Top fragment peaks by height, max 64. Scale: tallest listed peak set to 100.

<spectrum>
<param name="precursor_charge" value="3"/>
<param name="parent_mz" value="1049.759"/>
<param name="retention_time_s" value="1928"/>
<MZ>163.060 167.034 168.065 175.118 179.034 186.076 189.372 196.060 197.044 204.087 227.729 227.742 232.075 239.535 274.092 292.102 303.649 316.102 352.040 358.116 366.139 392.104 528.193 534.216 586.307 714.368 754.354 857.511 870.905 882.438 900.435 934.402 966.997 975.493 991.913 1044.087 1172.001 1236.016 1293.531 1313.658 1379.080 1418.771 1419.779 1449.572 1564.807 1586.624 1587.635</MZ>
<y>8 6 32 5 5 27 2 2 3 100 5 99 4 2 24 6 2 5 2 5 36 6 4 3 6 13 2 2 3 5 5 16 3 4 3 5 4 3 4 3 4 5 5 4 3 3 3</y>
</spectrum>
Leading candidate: C[+57.0215]AC[+57.0215]GLDQSC[+57.0215]IDPALHC[+57.0215]NC[+57.0215]DADQPQWR, probability 0.99
Modifications: carbamidomethylation on C1, carbamidomethylation on C3, carbamidomethylation on C9, carbamidomethylation on C16 and carbamidomethylation on C18; Formula: C125H191N41O45S5; Share of listed intensity explained: 17%; Bonds covered: 13 of 25; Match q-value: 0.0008; Order not fixed by the main ion series: C1-A2, G4-L5, S8-I10, P12-L14, C16-D19, A20-D21, P23-W25
Ion assignments:
mz,ion
175.118,y1
232.075,b2
392.104,b3
586.307,y4
714.368,y5
900.435,y7
934.402,y15++
991.913,y16++
1044.087,precursor-NH3+++
1172.001,y19++
1236.016,y20++
1293.531,y21++
1449.572,y11
1586.624,y12
1587.635,y12 M+1

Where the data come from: Cleavage enzyme: trypsin. Tandem mass spectra were obtained by HCD.